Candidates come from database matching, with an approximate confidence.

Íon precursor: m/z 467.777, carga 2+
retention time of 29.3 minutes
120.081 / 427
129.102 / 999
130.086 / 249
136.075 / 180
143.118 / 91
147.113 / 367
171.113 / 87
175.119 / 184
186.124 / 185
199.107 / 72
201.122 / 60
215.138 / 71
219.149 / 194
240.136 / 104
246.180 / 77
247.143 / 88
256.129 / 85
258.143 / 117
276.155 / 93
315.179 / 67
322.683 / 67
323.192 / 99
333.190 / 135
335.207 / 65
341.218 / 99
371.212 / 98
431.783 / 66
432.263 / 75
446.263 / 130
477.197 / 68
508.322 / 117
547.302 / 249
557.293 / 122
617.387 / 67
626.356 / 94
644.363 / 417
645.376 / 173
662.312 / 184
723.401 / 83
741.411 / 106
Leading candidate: VAFGKVWK 0.75; KGFVAVASR 0.20
Interpreted peaks (first sequence):
m/z 147.113: y1
m/z 333.190: y2
m/z 432.263: y3
m/z 617.387: y5
m/z 171.113: b2
m/z 129.102: y1-H2O
m/z 130.086: y1-NH3
m/z 315.179: y2-H2O
m/z 143.118: a2
m/z 120.081: imm(F)

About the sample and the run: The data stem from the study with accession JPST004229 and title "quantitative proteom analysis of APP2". The sample was sourced from Arabidopsis thaliana. Protein cleavage by trypsin. Fragmentation by HCD; spectra measured on Orbitrap Exploris 480.